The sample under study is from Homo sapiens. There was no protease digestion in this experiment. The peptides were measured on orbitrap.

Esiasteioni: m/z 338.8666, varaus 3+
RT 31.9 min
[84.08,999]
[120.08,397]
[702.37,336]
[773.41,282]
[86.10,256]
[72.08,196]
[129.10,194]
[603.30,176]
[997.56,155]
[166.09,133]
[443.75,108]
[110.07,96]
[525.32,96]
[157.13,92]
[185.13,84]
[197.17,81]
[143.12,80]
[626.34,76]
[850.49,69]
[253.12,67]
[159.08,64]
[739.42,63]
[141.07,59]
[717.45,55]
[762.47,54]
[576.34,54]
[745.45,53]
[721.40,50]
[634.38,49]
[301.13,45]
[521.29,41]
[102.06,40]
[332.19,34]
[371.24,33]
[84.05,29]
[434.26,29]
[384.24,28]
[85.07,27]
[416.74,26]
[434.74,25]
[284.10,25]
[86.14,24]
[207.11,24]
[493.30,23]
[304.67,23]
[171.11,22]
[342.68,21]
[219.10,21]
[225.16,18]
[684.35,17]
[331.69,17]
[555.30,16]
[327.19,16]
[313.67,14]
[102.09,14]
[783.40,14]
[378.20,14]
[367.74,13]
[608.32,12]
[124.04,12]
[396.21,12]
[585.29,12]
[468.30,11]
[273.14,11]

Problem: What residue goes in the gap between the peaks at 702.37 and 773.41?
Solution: It works out to 71.04, which fits alanine (A) (residue mass 71.04).

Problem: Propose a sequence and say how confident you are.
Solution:
1. KLAVGRHSF | near certain, 99%

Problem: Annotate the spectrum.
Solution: 72.08 [immonium V], 84.08 [immonium K-NH3], 86.10 [immonium L/I], 110.07 [immonium H], 120.08 [immonium F], 143.12 [int. AV-CO], 157.13 [int. LA-CO], 166.09 [y1+], 171.11 [int. AV], 185.13 [int. LA], 225.16 [b2-NH3+], 253.12 [y2+], 342.68 [y6-H2O++], 378.20 [y7-H2O++], 384.24 [int. AVGR], 416.74 [b8-NH3++], 434.74 [y8-H2O++], 443.75 [y8++], 585.29 [y5-H2O+], 603.30 [y5+], 702.37 [y6+], 745.45 [b7-NH3+], 762.47 [b7+], 773.41 [y7+]

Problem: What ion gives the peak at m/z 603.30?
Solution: m/z 603.30 represents y5+, namely the last 5 residues (GRHSF), charge 1+.